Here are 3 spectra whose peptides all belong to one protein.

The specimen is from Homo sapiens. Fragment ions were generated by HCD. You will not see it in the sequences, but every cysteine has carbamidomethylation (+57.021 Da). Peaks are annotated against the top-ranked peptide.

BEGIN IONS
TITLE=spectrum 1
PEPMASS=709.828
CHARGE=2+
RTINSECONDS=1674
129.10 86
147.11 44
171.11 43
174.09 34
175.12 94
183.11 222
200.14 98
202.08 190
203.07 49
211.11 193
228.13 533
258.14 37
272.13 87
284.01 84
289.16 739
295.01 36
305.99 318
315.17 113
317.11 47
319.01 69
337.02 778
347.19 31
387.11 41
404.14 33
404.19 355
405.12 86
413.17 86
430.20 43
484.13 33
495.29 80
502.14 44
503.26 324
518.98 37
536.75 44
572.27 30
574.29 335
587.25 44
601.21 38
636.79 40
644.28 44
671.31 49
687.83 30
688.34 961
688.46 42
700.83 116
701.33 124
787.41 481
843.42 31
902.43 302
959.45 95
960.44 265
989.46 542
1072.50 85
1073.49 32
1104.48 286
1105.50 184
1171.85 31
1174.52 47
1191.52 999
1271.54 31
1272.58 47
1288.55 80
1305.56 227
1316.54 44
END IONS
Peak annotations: y11 at 1191.52; y6 at 688.34; y2 at 289.16; y9 at 989.46; b2 at 228.13; y7 at 787.41; y3 at 404.19; y5 at 574.29; y4 at 503.26; y8 at 902.43; y12 at 1305.56; b2-NH3 at 211.11; internal-NS at 202.08; b3 at 315.17; a2 at 200.14; y1 at 175.12; y2-NH3 at 272.13; b4-NH3 at 413.17; internal-SDSD at 405.12; y12-NH3 at 1288.55; y6-NH3 at 671.31; internal-SD at 203.07; internal-NSD at 317.11; y12-H2O++ at 644.28; internal-AV at 171.11; b4 at 430.20; internal-NS-CO at 174.09; internal-NSDS at 404.14
Likeliest peptide: INSDSDVNAVDNR - confident

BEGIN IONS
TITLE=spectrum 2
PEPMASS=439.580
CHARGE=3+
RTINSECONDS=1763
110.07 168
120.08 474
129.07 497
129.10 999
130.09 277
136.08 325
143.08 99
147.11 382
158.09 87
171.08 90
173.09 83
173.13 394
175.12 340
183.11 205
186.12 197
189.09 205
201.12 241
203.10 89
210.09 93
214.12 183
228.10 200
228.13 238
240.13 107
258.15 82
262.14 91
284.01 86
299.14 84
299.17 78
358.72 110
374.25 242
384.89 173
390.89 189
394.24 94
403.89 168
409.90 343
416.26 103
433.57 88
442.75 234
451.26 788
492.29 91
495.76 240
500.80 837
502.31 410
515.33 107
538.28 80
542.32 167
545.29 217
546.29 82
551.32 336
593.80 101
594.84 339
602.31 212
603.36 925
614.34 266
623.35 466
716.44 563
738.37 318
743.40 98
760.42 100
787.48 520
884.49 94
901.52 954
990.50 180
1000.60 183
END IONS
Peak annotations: y8 at 901.52; y5 at 603.36; y9++ at 500.80; y8++ at 451.26; y6 at 716.44; y7 at 787.48; b2 at 129.07; y12++ at 623.35; y11++ at 594.84; y10++ at 551.32; y12-H2O++ at 614.34; y8-NH3++ at 442.75; y9 at 1000.60; y10-H2O++ at 542.32; y6++ at 358.72; y8-NH3 at 884.49; y7++ at 394.24; y9-NH3++ at 492.29; precursor-H2O+++ at 433.57; b4-H2O at 299.14
Likeliest peptide: AGSTVNALTQKNL - fairly confident

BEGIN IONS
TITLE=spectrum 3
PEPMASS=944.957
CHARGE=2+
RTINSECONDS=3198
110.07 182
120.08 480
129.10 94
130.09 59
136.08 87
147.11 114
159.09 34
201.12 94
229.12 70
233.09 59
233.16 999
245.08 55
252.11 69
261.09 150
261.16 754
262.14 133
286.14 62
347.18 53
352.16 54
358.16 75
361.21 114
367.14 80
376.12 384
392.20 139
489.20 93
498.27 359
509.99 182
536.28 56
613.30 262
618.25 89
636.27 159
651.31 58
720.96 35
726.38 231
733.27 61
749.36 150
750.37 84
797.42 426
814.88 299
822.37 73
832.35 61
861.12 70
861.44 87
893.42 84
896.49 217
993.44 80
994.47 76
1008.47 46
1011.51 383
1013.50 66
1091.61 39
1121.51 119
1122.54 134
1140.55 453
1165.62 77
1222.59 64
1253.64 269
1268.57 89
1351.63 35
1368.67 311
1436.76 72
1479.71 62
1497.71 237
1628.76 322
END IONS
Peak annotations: a2 at 233.16; b2 at 261.16; immonium F at 120.08; y10 at 1140.55; y7 at 797.42; internal-MED at 376.12; y9 at 1011.51; y4 at 498.27; y14 at 1628.76; y12 at 1368.67; y14++ at 814.88; y11 at 1253.64; y5 at 613.30; y13 at 1497.71; y6 at 726.38; y8 at 896.49; immonium H at 110.07; b5 at 636.27; internal-ME at 261.09; b6 at 749.36; b3 at 392.20; y10-H2O at 1122.54; y2 at 262.14; y3 at 361.21; y1 at 147.11; internal-DL-CO at 201.12; y1-H2O at 129.10; internal-IMED at 489.20; b5-H2O at 618.25; b8 at 993.44; y9-NH3 at 994.47; internal-EDL at 358.16; internal-DL at 229.12; y13-H2O at 1479.71; internal-DVA at 286.14; y1-NH3 at 130.09; internal-ME-CO at 233.09; internal-ED at 245.08; internal-DHV at 352.16; y12-NH3 at 1351.63
Likeliest peptide: FIMEDLEDVALDHVDK - confident

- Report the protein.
  Ankyrin repeat and death domain-containing protein 1A (ANKDD1A, Q495B1).

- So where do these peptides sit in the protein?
  FIMEDLEDVALDHVDK (142-157), AGSTVNALTQKNL (247-259), INSDSDVNAVDNR (311-323).

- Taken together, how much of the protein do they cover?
  Residues covered: 42; residues in the protein: 522; coverage: 8%.